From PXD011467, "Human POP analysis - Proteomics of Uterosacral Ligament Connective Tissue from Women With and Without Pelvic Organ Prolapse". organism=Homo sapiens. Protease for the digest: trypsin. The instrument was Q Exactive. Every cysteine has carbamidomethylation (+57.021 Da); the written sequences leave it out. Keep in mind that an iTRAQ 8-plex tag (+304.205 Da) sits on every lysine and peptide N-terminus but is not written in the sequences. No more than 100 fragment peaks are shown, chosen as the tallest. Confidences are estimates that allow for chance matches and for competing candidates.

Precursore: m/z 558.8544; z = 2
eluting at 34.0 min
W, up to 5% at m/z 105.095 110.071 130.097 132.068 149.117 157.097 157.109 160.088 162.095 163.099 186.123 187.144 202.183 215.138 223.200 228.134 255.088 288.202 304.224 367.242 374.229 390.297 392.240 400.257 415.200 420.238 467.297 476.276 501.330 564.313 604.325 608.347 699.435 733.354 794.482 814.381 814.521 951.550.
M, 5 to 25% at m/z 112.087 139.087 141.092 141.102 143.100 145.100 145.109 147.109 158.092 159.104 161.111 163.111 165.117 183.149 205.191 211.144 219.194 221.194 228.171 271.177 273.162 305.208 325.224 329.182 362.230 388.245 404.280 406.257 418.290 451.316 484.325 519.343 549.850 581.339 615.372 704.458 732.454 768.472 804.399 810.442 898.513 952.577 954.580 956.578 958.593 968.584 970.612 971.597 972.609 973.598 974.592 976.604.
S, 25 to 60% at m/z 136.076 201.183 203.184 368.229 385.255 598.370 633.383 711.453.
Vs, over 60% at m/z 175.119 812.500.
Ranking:
  TINVPLR | 0.99
Calculated mass: 1115.6969 Da; Mass error: -2.4 ppm; Share of listed intensity explained: 34%; Bonds covered: 6 of 6; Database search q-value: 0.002; Taxon: Homo sapiens; Order not fixed by the main ion series: none
Identified fragments: 112.087 imm R-NH3, 157.109 y1-H2O, 158.092 y1-NH3, 175.119 y1, 271.177 y2-NH3, 288.202 y2, 367.242 y3-H2O, 368.229 y3-NH3, 385.255 y3, 406.257 b1, 467.297 y4-NH3, 484.325 y4, 501.330 b2-H2O, 519.343 b2, 549.850 p-H2O 2+, 581.339 y5-NH3, 598.370 y5, 615.372 b3-H2O, 633.383 b3, 704.458 a4, 711.453 y6, 732.454 b4